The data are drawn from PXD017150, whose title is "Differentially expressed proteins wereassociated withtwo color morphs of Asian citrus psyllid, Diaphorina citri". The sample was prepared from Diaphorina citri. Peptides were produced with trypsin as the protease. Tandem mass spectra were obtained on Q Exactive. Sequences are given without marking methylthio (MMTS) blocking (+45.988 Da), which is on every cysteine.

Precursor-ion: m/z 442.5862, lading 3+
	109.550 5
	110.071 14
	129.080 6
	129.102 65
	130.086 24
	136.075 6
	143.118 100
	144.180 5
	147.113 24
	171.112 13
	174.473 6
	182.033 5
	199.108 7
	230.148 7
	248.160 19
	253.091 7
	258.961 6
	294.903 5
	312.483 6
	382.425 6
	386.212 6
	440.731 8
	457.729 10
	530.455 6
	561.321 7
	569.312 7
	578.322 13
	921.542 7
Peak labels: [(147.113, "y1+ +K"), (248.160, "y2+ +T"), (561.321, "y5+ +DVV"), (457.729, "y8++ +DHT"), (578.322, "y10++ +LK"), (171.112, "b2+ +GI"), (440.731, "b8++"), (129.102, "y1-H2O+"), (130.086, "y1-NH3+"), (230.148, "y2-H2O+"), (569.312, "y10-H2O++"), (143.118, "a2+"), (253.091, "internal-DH"), (110.071, "imm(H)")]
Rank 1: GILKDHTDVVTK (confidence 0.99)
Modified residues: none | Calculated monoisotopic mass: 1324.7351 Da | Share of listed intensity explained: 79% | Backbone bonds with an ion: 6 of 11 | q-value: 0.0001 | Protein match: LOW QUALITY PROTEIN: apolipophorins-like (LOC103505251, A0A3Q0IJI9) | Position in protein: 2198-2209 | Neutral mass: 1324.737 Da | Residues whose order the peaks leave open: G1-I2, L3-K4, D5-T7